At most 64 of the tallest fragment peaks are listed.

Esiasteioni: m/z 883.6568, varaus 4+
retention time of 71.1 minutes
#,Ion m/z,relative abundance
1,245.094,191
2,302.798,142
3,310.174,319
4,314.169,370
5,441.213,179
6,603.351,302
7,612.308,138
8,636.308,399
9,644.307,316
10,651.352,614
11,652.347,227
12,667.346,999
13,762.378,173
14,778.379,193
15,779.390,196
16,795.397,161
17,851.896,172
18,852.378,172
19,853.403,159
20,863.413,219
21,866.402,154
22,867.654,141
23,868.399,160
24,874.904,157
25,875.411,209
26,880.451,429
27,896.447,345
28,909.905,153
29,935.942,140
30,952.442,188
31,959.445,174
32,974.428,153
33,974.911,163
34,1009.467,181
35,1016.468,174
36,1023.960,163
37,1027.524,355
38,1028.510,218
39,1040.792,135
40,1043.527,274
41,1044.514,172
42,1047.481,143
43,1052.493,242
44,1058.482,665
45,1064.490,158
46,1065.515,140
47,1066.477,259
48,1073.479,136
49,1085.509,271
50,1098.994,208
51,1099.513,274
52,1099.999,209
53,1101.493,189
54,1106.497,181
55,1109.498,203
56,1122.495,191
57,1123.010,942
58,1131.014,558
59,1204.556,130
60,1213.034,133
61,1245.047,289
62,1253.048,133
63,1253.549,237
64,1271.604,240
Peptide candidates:
  DVVVDLVCYRRNGHNEM(ox)DEPM(ox)FTQPLMYK (confidence 0.70)
  DVVVDLVCYRRNGHNEM(ox)DEPMFTQPLM(ox)YK (confidence 0.15)
Localization is not certain.
Protein: 2-oxoglutarate dehydrogenase complex component E1 (Ogdh, Q60597)
Fragment annotation (first sequence):
y2+	310.174
b3+	314.169
y3+	441.213
y10++	636.308
y5+	651.352
y6-NH3+	762.378
y7-NH3+	863.413
parent-CH4SO++++	867.654
y7+	880.451
y8+	1027.524
b18++	1066.477
y26+++	1073.479
y27+++	1106.497
b19-NH3++	1122.495
b19++	1131.014
b21++	1253.048
b21++ isotope	1253.549
y10+	1271.604

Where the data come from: Sample species: Mus musculus. Recorded for this sample: strain: NRAS-mutated mouse melanoma cells; material: cultured melanoma cells; medium: HAM F-12 with 10% fetal bovine serum; extract: anti-ARAF immunoprecipitation, on-bead tryptic digest. Digestion of the proteins employed trypsin. Fragmentation: HCD; instrument: Q Exactive HF-X.